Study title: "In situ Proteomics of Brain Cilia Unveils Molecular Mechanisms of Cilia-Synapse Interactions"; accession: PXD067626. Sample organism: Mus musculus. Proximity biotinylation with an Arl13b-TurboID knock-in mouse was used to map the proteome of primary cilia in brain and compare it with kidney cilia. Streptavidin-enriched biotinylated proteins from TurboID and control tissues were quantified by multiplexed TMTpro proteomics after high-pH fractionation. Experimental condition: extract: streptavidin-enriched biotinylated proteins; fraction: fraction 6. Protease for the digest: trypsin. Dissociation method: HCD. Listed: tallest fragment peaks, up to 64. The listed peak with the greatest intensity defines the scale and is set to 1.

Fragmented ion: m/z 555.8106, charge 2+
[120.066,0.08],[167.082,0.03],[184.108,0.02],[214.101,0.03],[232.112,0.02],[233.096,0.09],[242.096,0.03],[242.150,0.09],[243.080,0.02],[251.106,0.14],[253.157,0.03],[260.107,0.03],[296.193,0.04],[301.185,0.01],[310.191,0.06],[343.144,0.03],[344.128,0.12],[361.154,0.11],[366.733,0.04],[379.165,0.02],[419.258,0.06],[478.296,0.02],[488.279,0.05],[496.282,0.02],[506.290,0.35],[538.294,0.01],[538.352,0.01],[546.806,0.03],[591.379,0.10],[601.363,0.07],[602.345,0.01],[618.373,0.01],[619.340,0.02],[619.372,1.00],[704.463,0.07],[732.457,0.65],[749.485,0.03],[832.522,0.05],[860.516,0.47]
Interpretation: [TMTpro]-NSLIQMT - high, 99%
PTMs: a TMTpro tag on the N-terminus
Mass error: -0.8 ppm
Intensity explained: 86%
Bond coverage: 6 of 6
Species: Mus musculus
Precursor neutral mass: 1109.607 Da
Order not shown by the fragments: none
Assignments: y1 at 120.066, QM-CO internal at 232.112, y2-H2O at 233.096, IQ internal at 242.150, y2 at 251.106, QM internal at 260.107, y3-H2O at 361.154, y3 at 379.165, b1 at 419.258, a2 at 478.296, b2-H2O at 488.279, b2 at 506.290, precursor-H2O(2+) at 546.806, a3 at 591.379, b3-H2O at 601.363, b3-NH3 at 602.345, b3 at 619.372, a4 at 704.463, b4 at 732.457, a5 at 832.522, b5 at 860.516